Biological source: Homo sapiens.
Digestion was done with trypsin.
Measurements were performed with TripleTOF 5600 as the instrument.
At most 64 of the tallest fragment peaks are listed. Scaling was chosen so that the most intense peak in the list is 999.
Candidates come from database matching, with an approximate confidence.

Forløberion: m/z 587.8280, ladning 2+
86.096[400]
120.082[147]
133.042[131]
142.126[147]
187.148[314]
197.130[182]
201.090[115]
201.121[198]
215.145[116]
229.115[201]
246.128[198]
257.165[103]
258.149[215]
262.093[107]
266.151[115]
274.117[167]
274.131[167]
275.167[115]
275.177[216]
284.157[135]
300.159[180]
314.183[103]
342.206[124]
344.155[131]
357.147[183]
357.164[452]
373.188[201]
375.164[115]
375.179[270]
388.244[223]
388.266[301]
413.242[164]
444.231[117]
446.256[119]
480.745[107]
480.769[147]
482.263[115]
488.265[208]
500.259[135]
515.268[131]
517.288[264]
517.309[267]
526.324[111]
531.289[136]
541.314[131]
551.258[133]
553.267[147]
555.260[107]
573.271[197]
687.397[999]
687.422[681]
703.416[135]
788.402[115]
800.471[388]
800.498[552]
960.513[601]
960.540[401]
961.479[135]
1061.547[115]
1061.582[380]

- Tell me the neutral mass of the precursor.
  Taking the proton mass 1.00728 off the m/z and then multiplying by 2 gives 1173.641 Da.

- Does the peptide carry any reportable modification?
  Yes, specifically carbamidomethylation on C3.

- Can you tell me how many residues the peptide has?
  Its length is 10 residues.

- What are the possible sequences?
  LTC(+57.02)LVAELQK [99%]

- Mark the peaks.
  275.167 y2, 517.288 y4, 687.397 y6, 800.498 y7, 960.513 y8, 480.769 y8^2, 1061.582 y9, 531.289 y9^2, 375.164 b3, 258.149 y2-NH3, 500.259 y4-NH3, 197.130 b2-H2O, 357.164 b3-H2O, 373.188 int. C(+57.02)LV, 86.096 L/I immonium, 133.042 C(cam) immonium

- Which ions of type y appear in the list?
  y2, y4, y6, y7, y8 and y9.

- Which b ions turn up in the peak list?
  b3.

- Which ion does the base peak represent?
  The peak at m/z 687.397 belongs to y6, i.e. the last 6 residues (VAELQK), charge 1+.

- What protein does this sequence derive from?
  FYVE and coiled-coil domain-containing protein 1 (FYCO1, Q9BQS8), residues 291 to 300.